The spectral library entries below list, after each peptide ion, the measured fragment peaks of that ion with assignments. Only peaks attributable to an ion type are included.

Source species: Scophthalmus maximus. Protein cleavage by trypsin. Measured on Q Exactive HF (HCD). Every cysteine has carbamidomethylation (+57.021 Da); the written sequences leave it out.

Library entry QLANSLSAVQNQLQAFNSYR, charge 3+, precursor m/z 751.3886
120.081 46 imm F
136.076 23 imm Y
175.119 21 y1
200.104 15 internal QA
214.155 23 a2
228.135 18 internal VQ
242.151 20 b2
243.109 30 internal QN
338.182 13 y2
425.217 15 y3
434.207 15 y7-18^2+
539.257 26 y4
555.281 15 y9-17^2+
686.318 51 y5
757.360 66 y6
767.390 16 b8-18
867.453 18 b9-17
868.410 16 y7-17
884.466 19 b9
885.421 100 y7
998.501 64 y8
1012.555 13 b10
1126.567 25 b11
1240.609 30 y10
1368.639 15 y11
Match probability: 99%